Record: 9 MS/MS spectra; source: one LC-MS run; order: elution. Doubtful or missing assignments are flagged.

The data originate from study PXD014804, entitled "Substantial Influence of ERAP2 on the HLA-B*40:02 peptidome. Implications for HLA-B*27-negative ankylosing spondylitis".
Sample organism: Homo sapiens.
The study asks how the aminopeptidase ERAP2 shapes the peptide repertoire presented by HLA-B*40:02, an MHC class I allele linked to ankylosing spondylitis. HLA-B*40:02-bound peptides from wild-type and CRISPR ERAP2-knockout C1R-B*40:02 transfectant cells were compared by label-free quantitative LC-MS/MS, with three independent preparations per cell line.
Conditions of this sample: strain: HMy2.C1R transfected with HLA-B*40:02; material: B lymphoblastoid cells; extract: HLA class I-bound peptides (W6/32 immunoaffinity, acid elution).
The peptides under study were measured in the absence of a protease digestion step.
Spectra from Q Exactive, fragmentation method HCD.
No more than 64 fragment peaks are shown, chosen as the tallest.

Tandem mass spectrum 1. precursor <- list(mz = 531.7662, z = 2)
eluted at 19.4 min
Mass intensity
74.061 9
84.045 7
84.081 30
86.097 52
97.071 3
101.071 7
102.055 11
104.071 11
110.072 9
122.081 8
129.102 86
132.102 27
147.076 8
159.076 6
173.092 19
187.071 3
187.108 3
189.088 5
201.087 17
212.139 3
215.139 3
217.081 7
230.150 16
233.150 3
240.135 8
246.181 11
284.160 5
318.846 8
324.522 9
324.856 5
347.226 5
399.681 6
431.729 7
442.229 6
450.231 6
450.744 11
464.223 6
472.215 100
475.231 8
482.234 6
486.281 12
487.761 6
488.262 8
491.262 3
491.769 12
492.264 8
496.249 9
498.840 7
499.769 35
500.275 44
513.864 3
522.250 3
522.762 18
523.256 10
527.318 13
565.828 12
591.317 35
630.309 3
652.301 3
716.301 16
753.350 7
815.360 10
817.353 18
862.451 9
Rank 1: READPM(ox)TKV
Est. probability: 90%
Mods: oxidation on M6
Elemental formula: C43H75N13O16S
Protein's organism: Homo sapiens
Neutral mass: 1061.518 Da
What each peak is:
y_2	246.181
y_3	347.226
y_5	591.317
b_4	472.215
b_6	716.301
b_7	817.353
y_5-CH4SO	527.318
b_6-CH4SO	652.301
b_7-CH4SO	753.350
b_8-H2O 2+	464.223
p-CH4SO 2+	499.769
p-H2O 2+	522.762
p-NH3 2+	523.256
imm T	74.061
imm E-H2O	84.045
imm K-NH3	84.081
imm E	102.055
p-CH4SO 2+ 13C	500.275

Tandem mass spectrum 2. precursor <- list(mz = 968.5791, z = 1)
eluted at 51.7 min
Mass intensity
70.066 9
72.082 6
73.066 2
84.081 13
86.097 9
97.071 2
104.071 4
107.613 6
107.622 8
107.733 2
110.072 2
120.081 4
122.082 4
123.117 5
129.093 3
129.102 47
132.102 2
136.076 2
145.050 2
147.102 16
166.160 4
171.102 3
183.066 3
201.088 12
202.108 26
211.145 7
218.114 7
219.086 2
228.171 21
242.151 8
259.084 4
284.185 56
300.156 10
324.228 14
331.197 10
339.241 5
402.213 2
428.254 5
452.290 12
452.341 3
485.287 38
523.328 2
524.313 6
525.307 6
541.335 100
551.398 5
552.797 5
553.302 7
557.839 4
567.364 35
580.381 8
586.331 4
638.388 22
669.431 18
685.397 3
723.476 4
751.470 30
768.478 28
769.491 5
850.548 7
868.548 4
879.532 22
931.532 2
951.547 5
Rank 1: AEVKPILQA
Est. probability: 99%
Mods: none
Elemental formula: C44H77N11O13
Protein's organism: Homo sapiens
Neutral mass: 967.572 Da
What each peak is:
y_2	218.114
y_3	331.197
y_5	541.335
y_6	669.431
b_2	201.088
b_3	300.156
b_4	428.254
b_5	525.307
b_6	638.388
b_7	751.470
b_8	879.532
y_5-NH3	524.313
a_7	723.476
p-NH3	951.547
int. PIL	324.228
int. KPI	339.241
int. PILQ	452.290
imm P	70.066
imm V	72.082
imm K-NH3	84.081
imm L/I	86.097

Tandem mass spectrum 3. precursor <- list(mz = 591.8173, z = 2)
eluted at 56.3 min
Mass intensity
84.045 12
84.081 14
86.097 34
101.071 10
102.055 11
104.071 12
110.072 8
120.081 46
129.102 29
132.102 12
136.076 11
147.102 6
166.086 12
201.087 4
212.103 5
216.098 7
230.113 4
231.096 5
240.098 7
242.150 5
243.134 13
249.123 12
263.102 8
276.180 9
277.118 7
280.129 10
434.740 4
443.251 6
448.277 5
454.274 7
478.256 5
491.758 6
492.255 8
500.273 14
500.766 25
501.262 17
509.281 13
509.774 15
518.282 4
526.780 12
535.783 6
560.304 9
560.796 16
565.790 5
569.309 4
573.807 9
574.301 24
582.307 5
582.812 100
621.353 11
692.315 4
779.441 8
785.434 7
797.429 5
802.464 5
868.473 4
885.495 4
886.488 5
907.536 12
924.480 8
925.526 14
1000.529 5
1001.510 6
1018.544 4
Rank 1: QEKRIFTNF
Est. probability: 99%
Mods: none
Elemental formula: C54H83N15O15
Protein's organism: Homo sapiens
Neutral mass: 1181.620 Da
What each peak is:
y_1	166.086
y_2	280.129
y_6	797.429
y_7	925.526
b_6	802.464
b_8 2+	509.281
y_2-NH3	263.102
b_2-H2O	240.098
b_6-NH3	785.434
b_7-H2O	885.495
b_7-NH3	886.488
b_7-H2O 2+	443.251
b_8-NH3	1000.529
b_8-H2O 2+	500.273
b_8-NH3 2+	500.766
a_1	101.071
a_2	230.113
p-H2O 2+	582.812
int. TN	216.098
int. FT	249.123
imm E-H2O	84.045
imm K-NH3	84.081
imm L/I	86.097
imm E	102.055
imm F	120.081

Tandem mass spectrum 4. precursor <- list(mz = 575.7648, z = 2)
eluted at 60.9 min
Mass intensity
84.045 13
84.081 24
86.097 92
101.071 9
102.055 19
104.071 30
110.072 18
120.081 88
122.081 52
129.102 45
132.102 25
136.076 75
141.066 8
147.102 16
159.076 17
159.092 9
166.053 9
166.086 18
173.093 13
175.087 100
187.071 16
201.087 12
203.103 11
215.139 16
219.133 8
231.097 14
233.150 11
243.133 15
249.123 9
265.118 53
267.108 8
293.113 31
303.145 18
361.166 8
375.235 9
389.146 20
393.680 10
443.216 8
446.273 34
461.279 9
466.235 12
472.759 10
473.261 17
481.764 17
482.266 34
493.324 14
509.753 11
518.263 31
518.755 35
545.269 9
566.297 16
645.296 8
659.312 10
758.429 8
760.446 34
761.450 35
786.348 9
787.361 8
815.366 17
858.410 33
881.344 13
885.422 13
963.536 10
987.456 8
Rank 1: YEAQNLEHF
Est. probability: 99%
Mods: none
Elemental formula: C52H71N13O17
Protein's organism: Homo sapiens
Neutral mass: 1149.515 Da
What each peak is:
y_1	166.086
y_2	303.145
y_4	545.269
y_5	659.312
y_7	858.410
y_8	987.456
b_2	293.113
a_2	265.118
imm E-H2O	84.045
imm L/I	86.097
imm Q	101.071
imm E	102.055
imm H	110.072
imm F	120.081
imm Y	136.076

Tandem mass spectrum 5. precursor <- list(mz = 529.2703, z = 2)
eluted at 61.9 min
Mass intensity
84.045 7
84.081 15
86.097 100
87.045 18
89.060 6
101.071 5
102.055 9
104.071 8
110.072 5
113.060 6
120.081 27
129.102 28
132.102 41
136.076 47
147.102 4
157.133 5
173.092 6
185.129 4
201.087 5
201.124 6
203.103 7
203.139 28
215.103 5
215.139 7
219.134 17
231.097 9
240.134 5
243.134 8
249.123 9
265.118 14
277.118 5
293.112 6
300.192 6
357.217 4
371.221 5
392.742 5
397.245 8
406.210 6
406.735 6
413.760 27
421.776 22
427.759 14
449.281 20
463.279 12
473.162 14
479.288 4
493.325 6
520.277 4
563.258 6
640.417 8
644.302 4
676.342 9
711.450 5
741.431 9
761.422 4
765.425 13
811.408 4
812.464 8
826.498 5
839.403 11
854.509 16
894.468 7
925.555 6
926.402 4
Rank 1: YENRIYSL
Est. probability: 99%
Mods: none
Elemental formula: C48H72N12O15
Neutral mass: 1056.526 Da
What each peak is:
y_1	132.102
y_2	219.134
y_6	765.425
y_7	894.468
b_2	293.112
b_4	563.258
b_5	676.342
b_6	839.403
y_2-H2O	201.124
a_2	265.118
a_6	811.408
imm E-H2O	84.045
imm L/I	86.097
imm E	102.055
imm Y	136.076

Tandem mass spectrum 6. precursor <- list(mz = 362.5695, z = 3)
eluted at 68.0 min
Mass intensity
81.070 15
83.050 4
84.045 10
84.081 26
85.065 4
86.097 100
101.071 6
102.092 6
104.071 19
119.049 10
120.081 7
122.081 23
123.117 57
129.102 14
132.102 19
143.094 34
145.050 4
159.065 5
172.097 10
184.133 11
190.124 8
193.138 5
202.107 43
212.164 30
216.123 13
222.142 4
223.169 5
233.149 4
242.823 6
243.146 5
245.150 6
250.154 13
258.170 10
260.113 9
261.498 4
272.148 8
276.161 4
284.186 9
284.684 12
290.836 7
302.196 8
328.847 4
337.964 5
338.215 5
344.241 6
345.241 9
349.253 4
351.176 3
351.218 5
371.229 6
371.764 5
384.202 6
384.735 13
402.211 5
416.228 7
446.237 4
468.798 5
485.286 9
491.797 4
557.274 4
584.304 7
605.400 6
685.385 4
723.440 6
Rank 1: KELKLLQTI
Est. probability: 60%
Next best: KLAEGLKLTL, probability 20%; none of these, probability 20%
Another sequence also explains some of the peaks.
Neutral mass: 1084.687 Da
What each peak is for the first candidate:
y_1	132.102
y_2	233.149
b_3	371.229
b_8-H2O 2+	468.798
imm E-H2O	84.045
imm K-NH3	84.081
imm L/I	86.097
imm Q	101.071

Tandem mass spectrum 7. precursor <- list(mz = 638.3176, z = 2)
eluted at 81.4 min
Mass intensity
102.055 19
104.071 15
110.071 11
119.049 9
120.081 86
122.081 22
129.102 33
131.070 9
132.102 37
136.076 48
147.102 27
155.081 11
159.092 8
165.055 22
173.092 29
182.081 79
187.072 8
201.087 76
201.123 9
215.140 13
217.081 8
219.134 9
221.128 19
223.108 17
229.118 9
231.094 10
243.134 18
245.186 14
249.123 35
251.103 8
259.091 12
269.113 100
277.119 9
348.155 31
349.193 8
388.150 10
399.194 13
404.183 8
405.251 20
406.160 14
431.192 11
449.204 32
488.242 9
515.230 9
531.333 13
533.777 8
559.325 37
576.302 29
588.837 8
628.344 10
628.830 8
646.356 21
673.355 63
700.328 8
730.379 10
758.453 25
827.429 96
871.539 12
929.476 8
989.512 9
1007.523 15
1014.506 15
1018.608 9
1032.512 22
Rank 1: AEFTPGPPPISY
Est. probability: 99%
Mods: none
Elemental formula: C61H86N12O18
Protein's organism: Homo sapiens
Neutral mass: 1274.621 Da
What each peak is:
y_1	182.081
y_2	269.113
y_5	576.302
y_6	673.355
y_7	730.379
y_8	827.429
b_2	201.087
b_3	348.155
b_4	449.204
b_7	700.328
b_10	1007.523
y_2-H2O	251.103
b_4-H2O	431.192
b_10-H2O	989.512
a_2	173.092
int. PG	155.081
int. IS	201.123
int. FT-CO	221.128
int. FT	249.123
int. EF	277.119
int. PPPI	405.251
int. PGPPPI	559.325
imm E	102.055
imm F	120.081
imm Y	136.076

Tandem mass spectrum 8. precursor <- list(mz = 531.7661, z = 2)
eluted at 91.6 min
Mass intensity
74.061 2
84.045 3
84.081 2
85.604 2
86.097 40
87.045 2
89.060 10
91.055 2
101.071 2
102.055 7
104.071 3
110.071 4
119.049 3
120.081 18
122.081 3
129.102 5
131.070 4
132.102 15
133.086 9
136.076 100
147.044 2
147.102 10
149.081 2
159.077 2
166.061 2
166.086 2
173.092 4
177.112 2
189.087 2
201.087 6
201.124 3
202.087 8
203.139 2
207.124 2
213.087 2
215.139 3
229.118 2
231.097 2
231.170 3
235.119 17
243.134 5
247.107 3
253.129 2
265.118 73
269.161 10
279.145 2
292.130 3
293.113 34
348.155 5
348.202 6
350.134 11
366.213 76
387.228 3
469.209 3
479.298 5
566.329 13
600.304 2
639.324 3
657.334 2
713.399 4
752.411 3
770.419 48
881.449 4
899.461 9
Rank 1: YEGFSLPHL
Est. probability: 99%
Mods: none
Elemental formula: C51H71N11O14
Protein's organism: Homo sapiens
Neutral mass: 1061.518 Da
What each peak is:
y_1	132.102
y_2	269.161
y_3	366.213
y_4	479.298
y_5	566.329
y_6	713.399
y_7	770.419
y_8	899.461
b_2	293.113
b_3	350.134
y_3-H2O	348.202
y_7-H2O	752.411
y_8-H2O	881.449
a_2	265.118
int. SL	201.124
int. PH-CO	207.124
int. PH	235.119
int. GFS	292.130
imm E-H2O	84.045
imm L/I	86.097
imm E	102.055
imm H	110.071
imm F	120.081
imm Y	136.076

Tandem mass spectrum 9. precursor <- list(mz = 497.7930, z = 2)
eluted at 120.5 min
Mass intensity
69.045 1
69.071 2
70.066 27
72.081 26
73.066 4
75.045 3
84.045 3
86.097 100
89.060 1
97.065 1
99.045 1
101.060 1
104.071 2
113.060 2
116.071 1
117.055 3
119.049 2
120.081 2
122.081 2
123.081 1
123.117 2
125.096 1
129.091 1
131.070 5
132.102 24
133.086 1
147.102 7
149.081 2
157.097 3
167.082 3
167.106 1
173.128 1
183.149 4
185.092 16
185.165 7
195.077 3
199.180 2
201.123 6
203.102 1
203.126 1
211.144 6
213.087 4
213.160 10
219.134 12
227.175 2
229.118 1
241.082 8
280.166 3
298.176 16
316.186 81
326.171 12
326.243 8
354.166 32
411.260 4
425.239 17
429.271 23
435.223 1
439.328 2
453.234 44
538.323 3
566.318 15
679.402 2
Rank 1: (pyro)-QEIVILPSL
Est. probability: 99%
Mods: cyclisation to pyroglutamate on the N-terminus
Elemental formula: C47H79N9O14
Protein's organism: Homo sapiens
Neutral mass: 993.571 Da
What each peak is:
y_1	132.102
y_2	219.134
y_3	316.186
y_4	429.271
b_2	241.082
b_3	354.166
b_4	453.234
b_5	566.318
b_6	679.402
y_2-H2O	201.123
y_3-H2O	298.176
y_4-H2O	411.260
b_4-H2O	435.223
a_1	84.045
a_2	213.087
a_3	326.171
a_4	425.239
a_5	538.323
int. PS-CO	157.097
int. PS-H2O	167.082
int. LP-CO	183.149
int. PS	185.092
int. IV-CO	185.165
int. IL-CO	199.180
int. LP	211.144
int. IV	213.160
int. IL	227.175
int. IVI	326.243
int. IVIL	439.328
imm P	70.066
imm V	72.081
imm L/I	86.097